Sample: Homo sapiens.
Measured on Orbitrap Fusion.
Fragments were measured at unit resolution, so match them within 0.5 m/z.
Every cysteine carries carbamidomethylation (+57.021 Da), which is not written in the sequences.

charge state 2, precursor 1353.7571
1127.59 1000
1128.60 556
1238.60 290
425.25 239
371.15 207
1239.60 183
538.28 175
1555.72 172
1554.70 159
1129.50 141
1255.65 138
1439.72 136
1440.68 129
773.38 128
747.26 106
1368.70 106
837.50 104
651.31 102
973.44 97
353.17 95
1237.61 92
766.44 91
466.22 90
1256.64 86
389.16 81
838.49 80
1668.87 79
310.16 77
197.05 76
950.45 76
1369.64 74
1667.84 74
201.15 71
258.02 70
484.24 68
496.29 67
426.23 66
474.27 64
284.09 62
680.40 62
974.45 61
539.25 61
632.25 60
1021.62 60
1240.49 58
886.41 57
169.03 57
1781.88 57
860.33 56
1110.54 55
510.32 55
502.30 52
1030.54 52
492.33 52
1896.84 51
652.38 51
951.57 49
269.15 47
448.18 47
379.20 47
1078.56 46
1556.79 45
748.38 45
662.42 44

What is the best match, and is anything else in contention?
ISTSLPVLDLIDAIQPGSINYDLLK(+8.01) (firm)

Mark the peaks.
y(10) at 1127.59 | y(10)+i at 1128.60 | y(11)-NH3 at 1238.60 | b(4)-H2O at 371.15 | y(11)-NH3+i at 1239.60 | y(14)+i at 1555.72 | y(14) at 1554.70 | y(11) at 1255.65 | y(13) at 1439.72 | y(13)+i at 1440.68 | y(6) at 773.38 | y(12) at 1368.70 | y(8) at 973.44 | y(11)-H2O at 1237.61 | y(11)+i at 1256.64 | b(4) at 389.16 | y(15)+i at 1668.87 | y(12)+i at 1369.64 | y(15) at 1667.84 | b(2) at 201.15 | b(5)-H2O at 484.24 | y(4) at 496.29 | a(5) at 474.27 | b(3)-H2O at 284.09 | b(7)-H2O at 680.40 | y(8)+i at 974.45 | b(10)-H2O at 1021.62 | y(7) at 886.41 | y(10)-NH3 at 1110.54 | b(5) at 502.30 | y(9) at 1030.54

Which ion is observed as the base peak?
That's y(10) at m/z 1127.59, in other words the last 10 residues (PGSINYDLLK), charge 1+.

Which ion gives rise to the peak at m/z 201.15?
At m/z 201.15: b(2), corresponding to the first 2 residues (IS), charge 1+.

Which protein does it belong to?
Plastin-2 (LCP1, P13796), residues 546 to 570.